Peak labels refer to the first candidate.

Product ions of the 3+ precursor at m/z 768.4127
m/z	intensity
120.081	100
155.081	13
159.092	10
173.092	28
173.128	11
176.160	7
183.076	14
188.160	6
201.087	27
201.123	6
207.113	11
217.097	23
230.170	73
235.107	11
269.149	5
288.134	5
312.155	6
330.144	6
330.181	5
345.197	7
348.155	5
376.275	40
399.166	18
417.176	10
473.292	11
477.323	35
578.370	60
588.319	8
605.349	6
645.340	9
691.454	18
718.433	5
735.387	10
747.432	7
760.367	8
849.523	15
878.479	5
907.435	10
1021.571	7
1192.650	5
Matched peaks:
ion	m/z
y1	376.275
y2	477.323
y3	578.370
y4	691.454
y6	849.523
y8	1021.571
y10^2	747.432
y12^2	878.479
b2	201.087
b3	348.155
b2-18	183.076
b3-18	330.144
b4-18	417.176
a2	173.092
internal-SL-28	173.128
internal-SL	201.123
internal-FS-28	207.113
internal-FS-18	217.097
internal-FS	235.107
internal-DK(+229.16)	473.292
internal-DK(+229.16)D	588.319
internal-DK(+229.16)DG	645.340
internal-FDK(+229.16)D	735.387
immonium F	120.081
intact tag	230.170
Possible peptides: {"EAFSLFDK(+229.16)DGDGTITTK(+229.16)": 0.99}
Modifications: a TMT 6/10/11-plex tag on K8 and a TMT 6/10/11-plex tag on K17; Chemical formula: C97[13C]8H165N21[15N]2O34; Theoretical neutral mass: 2302.2098 Da; Precursor mass error: +2.8 ppm; Bonds covered: 10 of 16; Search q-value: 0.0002; Precursor neutral mass: 2302.216 Da

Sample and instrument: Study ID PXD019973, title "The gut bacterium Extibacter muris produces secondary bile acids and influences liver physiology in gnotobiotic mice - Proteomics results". Source species: Mus musculus. The sample: material: liver. Digestion: trypsin. Instrument used: Q Exactive HF.